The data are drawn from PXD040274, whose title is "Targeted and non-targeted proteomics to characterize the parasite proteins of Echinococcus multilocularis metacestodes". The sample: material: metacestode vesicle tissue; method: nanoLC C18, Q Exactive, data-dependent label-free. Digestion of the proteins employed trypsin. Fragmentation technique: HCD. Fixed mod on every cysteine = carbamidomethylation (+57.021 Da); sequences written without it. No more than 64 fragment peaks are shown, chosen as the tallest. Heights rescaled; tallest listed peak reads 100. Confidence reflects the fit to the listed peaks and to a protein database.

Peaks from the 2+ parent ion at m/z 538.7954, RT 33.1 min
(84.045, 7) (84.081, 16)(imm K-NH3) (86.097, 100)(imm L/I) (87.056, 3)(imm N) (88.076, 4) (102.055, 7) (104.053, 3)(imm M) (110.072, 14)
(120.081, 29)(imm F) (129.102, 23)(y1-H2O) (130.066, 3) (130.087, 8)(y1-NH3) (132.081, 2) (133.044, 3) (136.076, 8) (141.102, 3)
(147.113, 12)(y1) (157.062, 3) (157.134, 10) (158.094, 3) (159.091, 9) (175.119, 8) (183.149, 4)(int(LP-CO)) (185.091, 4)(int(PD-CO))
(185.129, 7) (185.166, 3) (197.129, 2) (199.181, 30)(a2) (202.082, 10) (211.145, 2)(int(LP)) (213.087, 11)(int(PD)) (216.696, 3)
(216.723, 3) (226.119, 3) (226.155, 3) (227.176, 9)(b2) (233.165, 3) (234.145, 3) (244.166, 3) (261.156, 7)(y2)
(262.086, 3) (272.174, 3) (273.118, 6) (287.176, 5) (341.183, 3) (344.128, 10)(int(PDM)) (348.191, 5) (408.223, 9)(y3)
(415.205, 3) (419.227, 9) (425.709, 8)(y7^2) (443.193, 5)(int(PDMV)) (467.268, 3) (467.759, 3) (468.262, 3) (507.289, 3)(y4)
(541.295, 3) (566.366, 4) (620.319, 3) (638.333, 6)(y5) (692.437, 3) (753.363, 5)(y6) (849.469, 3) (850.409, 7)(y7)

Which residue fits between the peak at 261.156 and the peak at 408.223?
A gap of 147.067 fits phenylalanine (F), residue mass 147.068.

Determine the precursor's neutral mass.
1075.576 Da, the result of (m/z minus 1.00728) times 2.

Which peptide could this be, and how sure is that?
ILPDMVFNK
Posterior probability: 99%

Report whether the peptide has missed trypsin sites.
It has none.

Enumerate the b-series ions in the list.
b2.